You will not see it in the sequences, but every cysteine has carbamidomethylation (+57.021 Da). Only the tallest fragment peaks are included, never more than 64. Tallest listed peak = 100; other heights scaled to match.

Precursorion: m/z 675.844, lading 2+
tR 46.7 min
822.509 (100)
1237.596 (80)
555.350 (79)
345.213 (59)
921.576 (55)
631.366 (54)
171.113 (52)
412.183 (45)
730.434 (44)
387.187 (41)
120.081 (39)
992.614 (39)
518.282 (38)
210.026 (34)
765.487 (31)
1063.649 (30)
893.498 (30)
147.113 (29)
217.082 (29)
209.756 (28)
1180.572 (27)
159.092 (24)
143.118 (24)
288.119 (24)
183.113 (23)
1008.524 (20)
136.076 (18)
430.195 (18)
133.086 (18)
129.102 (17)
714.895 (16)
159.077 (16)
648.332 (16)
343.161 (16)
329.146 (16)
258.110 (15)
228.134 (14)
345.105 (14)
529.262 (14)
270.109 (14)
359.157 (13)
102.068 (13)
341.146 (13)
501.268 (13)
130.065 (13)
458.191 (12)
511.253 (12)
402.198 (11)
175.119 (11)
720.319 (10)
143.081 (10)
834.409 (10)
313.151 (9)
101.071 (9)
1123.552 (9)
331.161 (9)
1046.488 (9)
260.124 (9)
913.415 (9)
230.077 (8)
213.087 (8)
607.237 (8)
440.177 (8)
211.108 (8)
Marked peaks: 129.102 [y1-H2O]; 136.076 [immonium Y]; 143.118 [a2]; 147.113 [y1]; 171.113 [b2]; 228.134 [b3]; 230.077 [internal-GGD]; 343.161 [b4]; 345.105 [internal-GGDD]; 387.187 [y3-H2O]; 430.195 [a5]; 440.177 [b5-H2O]; 458.191 [b5]; 518.282 [y4]; 631.366 [y5]; 720.319 [b7]; 730.434 [y6]; 893.498 [y7]; 1008.524 [y8]; 1123.552 [y9]; 1180.572 [y10]; 1237.596 [y11]
Putative peptide: LGGDDYVLLT[Formyl]EK, probability 85%
Mods: formylation on T10
Elemental formula: C60H95N13O22
Matched intensity: 38%
Bonds covered: 9 of 11
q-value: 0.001
From protein: Co-chaperonin GroES (groES, Q05971)
Position in protein: 85-96
Organism: Synechocystis sp.
Observed mass: 1349.673 Da

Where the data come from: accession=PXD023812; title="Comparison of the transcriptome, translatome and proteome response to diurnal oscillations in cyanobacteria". Species sampled: Synechocystis sp. PCC 6803 substr. GT-I. The sample: strain: PCC 6803 substrain GT-I; material: cells; medium: BG-11; setting: turbidostat photobioreactor, artificial day-night light regime, 7% CO2. Protease used: trypsin. MS2 spectra: HCD, acquired on Q Exactive HF.